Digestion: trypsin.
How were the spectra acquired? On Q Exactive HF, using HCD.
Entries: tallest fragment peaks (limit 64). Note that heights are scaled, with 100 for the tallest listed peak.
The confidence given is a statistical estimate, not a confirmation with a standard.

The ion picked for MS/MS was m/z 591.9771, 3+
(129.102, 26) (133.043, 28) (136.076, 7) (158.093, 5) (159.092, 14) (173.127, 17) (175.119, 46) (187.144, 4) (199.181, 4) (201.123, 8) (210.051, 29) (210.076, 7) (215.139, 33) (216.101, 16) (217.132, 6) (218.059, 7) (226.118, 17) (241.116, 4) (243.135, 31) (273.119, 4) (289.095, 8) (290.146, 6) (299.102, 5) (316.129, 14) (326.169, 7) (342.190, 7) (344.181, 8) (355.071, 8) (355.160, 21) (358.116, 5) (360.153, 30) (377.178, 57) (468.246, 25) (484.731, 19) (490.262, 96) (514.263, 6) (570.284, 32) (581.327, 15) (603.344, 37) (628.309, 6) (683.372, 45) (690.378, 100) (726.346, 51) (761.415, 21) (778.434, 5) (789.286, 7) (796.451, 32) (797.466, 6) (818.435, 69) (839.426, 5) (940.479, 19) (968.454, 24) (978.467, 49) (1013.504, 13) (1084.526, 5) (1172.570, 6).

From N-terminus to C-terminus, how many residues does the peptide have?
It contains 16 residues.

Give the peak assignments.
y1 +R = 175.119 | y2 +D = 290.146 | y3 +S = 377.178 | y4 +I = 490.262 | y5 +L = 603.344 | y6 +S = 690.378 | y7 +A = 761.415 | y8 +G = 818.435 | y9 +C[+57.0215] = 978.467 | b5 = 570.284 | b6 +L = 683.372 | b6++ = 342.190 | b7 +L = 796.451 | b9 +C[+57.0215]G = 1013.504 | y1-NH3 = 158.093 | y2-NH3 = 273.119 | y3-NH3 = 360.153 | internal SL-CO = 173.127 | internal SL = 201.123 | internal EL-CO = 215.139 | internal C[+57.0215]G = 218.059 | internal PQ = 226.118 | internal EL = 243.135 | internal C[+57.0215]GA = 289.095 | internal PQE = 355.160 | internal PQEL = 468.246 | internal PQELL = 581.327 | C(cam) immonium = 133.043

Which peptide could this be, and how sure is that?
KSPQELLC[+57.0215]GASLISDR (0.99)

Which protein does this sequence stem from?
Prothrombin (F2, P00734), residues 384 to 399; it is shared, with other genes numbering 1.